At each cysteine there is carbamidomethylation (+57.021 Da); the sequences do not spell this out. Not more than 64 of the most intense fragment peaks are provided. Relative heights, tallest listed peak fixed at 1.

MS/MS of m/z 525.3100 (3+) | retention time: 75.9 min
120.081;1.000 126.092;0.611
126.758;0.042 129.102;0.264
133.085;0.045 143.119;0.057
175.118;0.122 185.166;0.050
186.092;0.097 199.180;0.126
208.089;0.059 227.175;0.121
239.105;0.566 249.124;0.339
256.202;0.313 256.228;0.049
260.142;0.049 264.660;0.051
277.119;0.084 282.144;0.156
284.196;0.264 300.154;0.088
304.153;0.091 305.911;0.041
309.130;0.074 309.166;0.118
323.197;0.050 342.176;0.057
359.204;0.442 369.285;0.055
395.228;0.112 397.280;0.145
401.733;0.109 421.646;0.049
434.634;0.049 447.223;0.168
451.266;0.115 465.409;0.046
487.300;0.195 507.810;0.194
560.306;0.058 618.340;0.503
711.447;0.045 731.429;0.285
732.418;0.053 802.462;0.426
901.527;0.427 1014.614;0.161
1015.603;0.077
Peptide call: FEK[Acetyl]LIVALMKPSR
Assignment confidence: 0.99
Mods: acetylation on K3; Molecular formula: C73H124N18O18S; Precursor error: +1.3 ppm; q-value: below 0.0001; Protein match: Annexin A5 (ANXA5, P08758); Residues whose order the peaks leave open: F1-E2, P11-S12
Peak identities:
mz,ion
120.081,imm F
126.092,imm K(ac)-NH3
143.119,imm K(ac)
175.118,y1
199.180,internal-LI-CO
227.175,internal-LI
249.124,a2
256.202,internal-K[Acetyl]L-CO
260.142,internal-MK
277.119,b2
282.144,internal-EK[Acetyl]-H2O
284.196,internal-K[Acetyl]L
300.154,internal-EK[Acetyl]
342.176,y3-NH3
359.204,y3
397.280,internal-K[Acetyl]LI
401.733,y7++
447.223,b3
451.266,y8++
487.300,y4
507.810,y9++
560.306,b4
618.340,y5
731.429,y6
802.462,y7
901.527,y8
1014.614,y9

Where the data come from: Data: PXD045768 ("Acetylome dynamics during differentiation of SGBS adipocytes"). Biological source: Homo sapiens. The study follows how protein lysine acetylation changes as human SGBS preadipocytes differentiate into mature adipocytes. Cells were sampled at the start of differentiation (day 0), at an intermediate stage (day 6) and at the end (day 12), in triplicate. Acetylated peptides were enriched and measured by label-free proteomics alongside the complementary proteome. Enzyme used for proteolysis: trypsin. The peptides were measured on Q Exactive HF.